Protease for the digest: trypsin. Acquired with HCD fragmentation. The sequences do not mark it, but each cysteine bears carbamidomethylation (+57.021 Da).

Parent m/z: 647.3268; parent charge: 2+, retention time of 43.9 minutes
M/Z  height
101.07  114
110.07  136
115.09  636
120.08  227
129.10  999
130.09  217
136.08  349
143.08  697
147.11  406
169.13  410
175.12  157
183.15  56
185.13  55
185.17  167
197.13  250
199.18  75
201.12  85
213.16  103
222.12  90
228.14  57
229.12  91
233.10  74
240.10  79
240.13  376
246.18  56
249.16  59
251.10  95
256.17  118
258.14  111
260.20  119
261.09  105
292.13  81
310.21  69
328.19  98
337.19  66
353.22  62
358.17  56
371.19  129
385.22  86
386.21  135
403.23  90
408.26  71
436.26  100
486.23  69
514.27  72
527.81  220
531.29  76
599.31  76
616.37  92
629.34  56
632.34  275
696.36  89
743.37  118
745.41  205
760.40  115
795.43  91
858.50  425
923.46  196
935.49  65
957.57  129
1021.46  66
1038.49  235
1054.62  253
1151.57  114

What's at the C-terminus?
Lysine (K).

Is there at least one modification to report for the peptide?
Yes (carbamylation on the N-terminus).

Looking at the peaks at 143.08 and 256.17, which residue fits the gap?
The gap amounts to 113.09; the matching residue is leucine or isoleucine (L/I) at residue mass 113.08.

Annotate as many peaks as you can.
147.11: y1, 403.23: y3, 531.29: y4, 632.34: y5, 760.40: y6, 923.46: y7, 1038.49: y8, 1151.57: y9, 143.08: b1, 256.17: b2, 371.19: b3, 129.10: y1-H2O, 130.09: y1-NH3, 258.14: y2-NH3, 385.22: y3-H2O, 386.21: y3-NH3, 514.27: y4-NH3, 743.37: y6-NH3, 1021.46: y8-NH3, 115.09: a1, 358.17: int QTQ, 101.07: immonium Q, 136.08: immonium Y

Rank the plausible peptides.
[+43.0058]-VLDYQTQQQK
Confidence: 0.99

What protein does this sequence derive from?
Peroxisomal acyl-coenzyme A oxidase 2 (ACOX2, Q99424), residues 337 to 346.